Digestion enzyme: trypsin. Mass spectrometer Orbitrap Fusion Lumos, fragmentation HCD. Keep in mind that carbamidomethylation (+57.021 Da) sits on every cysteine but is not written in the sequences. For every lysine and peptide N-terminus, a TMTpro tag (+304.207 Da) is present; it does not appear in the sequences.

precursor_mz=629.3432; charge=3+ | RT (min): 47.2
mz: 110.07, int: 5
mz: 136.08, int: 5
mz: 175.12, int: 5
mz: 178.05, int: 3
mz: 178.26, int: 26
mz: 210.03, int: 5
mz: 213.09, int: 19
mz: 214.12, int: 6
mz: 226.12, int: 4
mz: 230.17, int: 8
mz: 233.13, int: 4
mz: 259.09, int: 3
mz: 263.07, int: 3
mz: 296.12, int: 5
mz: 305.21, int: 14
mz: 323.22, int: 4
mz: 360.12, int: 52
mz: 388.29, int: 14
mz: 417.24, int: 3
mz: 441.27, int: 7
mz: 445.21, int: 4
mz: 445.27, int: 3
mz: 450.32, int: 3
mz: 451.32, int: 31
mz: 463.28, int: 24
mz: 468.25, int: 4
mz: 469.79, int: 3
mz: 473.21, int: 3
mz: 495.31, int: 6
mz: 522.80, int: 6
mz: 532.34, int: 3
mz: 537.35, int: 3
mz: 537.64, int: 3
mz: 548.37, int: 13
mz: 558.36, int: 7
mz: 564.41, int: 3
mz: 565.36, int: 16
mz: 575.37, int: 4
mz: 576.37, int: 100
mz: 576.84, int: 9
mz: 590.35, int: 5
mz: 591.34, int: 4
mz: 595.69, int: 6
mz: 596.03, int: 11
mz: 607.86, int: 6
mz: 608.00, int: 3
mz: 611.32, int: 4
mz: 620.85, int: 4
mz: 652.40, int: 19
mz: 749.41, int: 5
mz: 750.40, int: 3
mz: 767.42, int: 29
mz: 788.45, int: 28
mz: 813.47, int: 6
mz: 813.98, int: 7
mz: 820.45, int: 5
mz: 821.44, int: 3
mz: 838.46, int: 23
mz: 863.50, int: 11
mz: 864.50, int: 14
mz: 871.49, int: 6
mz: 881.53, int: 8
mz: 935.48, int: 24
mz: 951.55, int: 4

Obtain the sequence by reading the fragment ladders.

In neutral form, the 3+ precursor at m/z 629.3432 has a mass of 1885.008 Da.

y ions in order from the C-terminus, measured from water plus a proton (19.018):
y1 451.32: +432.30 = K(+304.21)
y2 565.36: +114.04 = N
y3 652.40: +87.04 = S
y4 767.42: +115.02 = D
y5 838.46: +71.04 = A
y6 951.55: +113.09 = L/I
Last y ion to whole peptide (MH+): 934.47 = a gap of unknown composition

b series, N-terminal residue first, counted from a proton (1.007):
b2 463.28: +462.27 = a gap that could be A + S, or G + T, after taking off the terminal +304.21
b3 576.37: +113.09 = L/I
b5 788.45: +212.08 = a gap that could be D + P
b6 935.48: +147.03 = M(+15.99)

From these steps alone: <462.27>L<212.08>M(ox)LADSNK. L = Leu or Ile.

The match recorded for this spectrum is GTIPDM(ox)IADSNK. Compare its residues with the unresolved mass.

462.27: (tmtpro)-GT, 462.276 by calculation
212.08: PD, 212.080 by calculation
The peptide's calculated mass is 1885.011 Da.

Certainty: high, 99%
Peak labels: 451.32 [y1]; 565.36 [y2]; 652.40 [y3]; 767.42 [y4]; 838.46 [y5]; 951.55 [y6]; 463.28 [b2]; 576.37 [b3]; 788.45 [b5]; 935.48 [b6]; 749.41 [y4-H2O]; 750.40 [y4-NH3]; 820.45 [y5-H2O]; 821.44 [y5-NH3]; 445.27 [b2-H2O]; 558.36 [b3-H2O]; 871.49 [b6-CH4SO]; 548.37 [a3]; 213.09 [PD internal]; 263.07 [DM(ox) internal]; 360.12 [PDM(ox) internal]; 473.21 [IPDM(ox) internal]; 305.21 [tag ion]